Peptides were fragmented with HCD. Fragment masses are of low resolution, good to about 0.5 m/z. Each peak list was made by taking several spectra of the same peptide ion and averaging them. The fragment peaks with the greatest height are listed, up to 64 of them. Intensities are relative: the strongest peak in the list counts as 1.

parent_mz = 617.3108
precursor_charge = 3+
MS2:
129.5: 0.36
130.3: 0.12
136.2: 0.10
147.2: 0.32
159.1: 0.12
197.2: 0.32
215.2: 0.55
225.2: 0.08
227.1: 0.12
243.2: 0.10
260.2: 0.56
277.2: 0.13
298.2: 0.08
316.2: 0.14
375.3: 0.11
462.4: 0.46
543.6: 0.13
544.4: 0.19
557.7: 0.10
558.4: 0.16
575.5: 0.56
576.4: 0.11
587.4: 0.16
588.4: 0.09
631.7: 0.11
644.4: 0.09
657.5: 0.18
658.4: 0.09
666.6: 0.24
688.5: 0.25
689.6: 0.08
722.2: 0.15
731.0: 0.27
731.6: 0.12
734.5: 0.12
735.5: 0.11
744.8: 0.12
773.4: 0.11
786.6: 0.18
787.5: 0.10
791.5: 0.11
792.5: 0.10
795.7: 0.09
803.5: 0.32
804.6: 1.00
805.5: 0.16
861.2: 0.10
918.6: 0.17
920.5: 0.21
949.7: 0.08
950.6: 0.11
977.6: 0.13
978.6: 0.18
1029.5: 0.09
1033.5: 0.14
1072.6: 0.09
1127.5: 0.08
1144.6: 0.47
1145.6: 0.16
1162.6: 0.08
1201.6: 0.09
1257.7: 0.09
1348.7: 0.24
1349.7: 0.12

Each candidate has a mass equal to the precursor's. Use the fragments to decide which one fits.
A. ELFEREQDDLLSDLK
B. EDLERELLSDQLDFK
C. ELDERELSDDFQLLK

Answer: A
Per candidate, the matched b and y ions number 17 for A, 4 for B and 9 for C.

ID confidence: very strong
Fragment annotation: 147.2 (y1+ +K); 260.2 (y2+ +L); 375.3 (y3+ +D); 462.4 (y4+ +S); 575.5 (y5+ +L); 688.5 (y6+ +L); 803.5 (y7+ +D); 918.6 (y8+ +D); 666.6 (y11++ +REQ); 731.0 (y12++ +E); 804.6 (y13++ +F); 861.2 (y14++ +L); 243.2 (b2+ +EL); 1162.6 (b9+); 558.4 (y5-NH3+); 225.2 (b2-H2O+); 1144.6 (b9-H2O+); 1257.7 (b10-H2O+); 215.2 (a2+); 657.5 (y11-H2O++ or b5-H2O+); 1029.5 (b8-H2O+ or y9-NH3+); 576.4 (y5+ iso1); 689.6 (y6+ iso1); 1145.6 (b9-H2O+ iso1)